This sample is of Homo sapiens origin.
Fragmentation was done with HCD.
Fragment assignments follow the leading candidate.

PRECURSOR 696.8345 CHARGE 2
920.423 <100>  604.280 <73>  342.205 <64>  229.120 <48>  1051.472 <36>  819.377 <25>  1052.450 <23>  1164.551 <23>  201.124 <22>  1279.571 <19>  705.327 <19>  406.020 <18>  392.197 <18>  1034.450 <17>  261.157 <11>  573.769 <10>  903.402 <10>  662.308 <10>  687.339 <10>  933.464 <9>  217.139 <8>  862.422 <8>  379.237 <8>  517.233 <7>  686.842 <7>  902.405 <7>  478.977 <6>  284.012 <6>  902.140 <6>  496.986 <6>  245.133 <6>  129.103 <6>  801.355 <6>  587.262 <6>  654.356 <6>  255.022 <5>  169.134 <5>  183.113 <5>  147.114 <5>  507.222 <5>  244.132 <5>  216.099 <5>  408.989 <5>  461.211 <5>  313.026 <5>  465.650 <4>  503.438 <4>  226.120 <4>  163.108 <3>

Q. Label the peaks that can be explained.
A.
y(1) +K 147.114
y(2) +N 261.157
y(3) +M 392.197
y(4) +D 507.222
y(5) +P 604.280
y(6) +T 705.327
y(7) +N 819.377
y(8) +T 920.423
y(9) +M 1051.472
y(10) +L 1164.551
y(11) +D 1279.571
b(2) +ID 229.120
b(3) +L 342.205
y(1)-18 129.103
y(2)-17 244.132
y(5)-17 587.262
y(7)-18 801.355
y(8)-18 902.405
y(8)-17 903.402
y(9)-17 1034.450
y(9)-18^2+ 517.233
y(10)-18^2+ 573.769
a(2) 201.124
int. TN 216.099
int. LM-28 217.139
int. LM 245.133
int. DLMT 461.211

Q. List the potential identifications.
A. IDLMTNTPDMNK (confidence 0.99)

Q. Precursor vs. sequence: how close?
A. The m/z calculates to 696.8285, so the error is +8.6 ppm.

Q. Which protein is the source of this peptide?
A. G2 and S phase-expressed protein 1 (GTSE1, Q9NYZ3), residues 690 to 701.

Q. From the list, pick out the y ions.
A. y1, y2, y3, y4, y5, y6, y7, y8, y9, y10 and y11.

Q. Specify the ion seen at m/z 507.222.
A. Peak m/z 507.222 -> y(4): the last 4 residues (DMNK), charge 1+.